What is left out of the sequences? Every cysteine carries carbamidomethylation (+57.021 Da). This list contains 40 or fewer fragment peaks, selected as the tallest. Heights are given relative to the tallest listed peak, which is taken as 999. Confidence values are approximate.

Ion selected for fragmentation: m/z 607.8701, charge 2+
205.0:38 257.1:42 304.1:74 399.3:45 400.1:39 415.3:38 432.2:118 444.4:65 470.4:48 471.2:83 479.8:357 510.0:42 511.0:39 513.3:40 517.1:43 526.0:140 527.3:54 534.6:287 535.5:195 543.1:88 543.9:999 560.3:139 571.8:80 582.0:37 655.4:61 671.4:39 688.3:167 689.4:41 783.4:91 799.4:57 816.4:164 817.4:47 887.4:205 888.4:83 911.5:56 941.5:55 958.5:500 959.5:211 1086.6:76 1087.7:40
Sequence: KKAAQQKKRE
Probability correct: 99%
Modified residues: none
Error: +0.1 ppm
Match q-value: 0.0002
From protein: Large ribosomal subunit protein uL30C (rpl701, O60143)
Species: Schizosaccharomyces pombe
Neutral mass: 1213.726 Da
Order taken from the database: R9-E10
Marked peaks:
  304.1 y2
  432.2 y3
  560.3 y4
  688.3 y5
  816.4 y6
  887.4 y7
  444.4 y7²⁺
  958.5 y8
  479.8 y8²⁺
  1086.6 y9
  543.9 y9²⁺
  257.1 b2
  399.3 b4
  527.3 b5
  655.4 b6
  783.4 b7
  911.5 b8
  415.3 y3-NH3
  671.4 y5-NH3
  799.4 y6-NH3
  941.5 y8-NH3
  471.2 y8-H2O²⁺ or y8-NH3²⁺
  534.6 b9²⁺ or y9-H2O²⁺
  689.4 y5 13C
  817.4 y6 13C
  888.4 y7 13C
  959.5 y8 13C
  1087.7 y9 13C

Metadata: The sample is from Schizosaccharomyces pombe OY26. Experimental condition: strain: oy26; material: whole cell lysate; extract: in-gel digest with GluC. The peptides result from digestion with Glu-C. MS instrument: LTQ Orbitrap Elite | fragmentation: CID. MS2 resolution: low (0.5 m/z tolerance).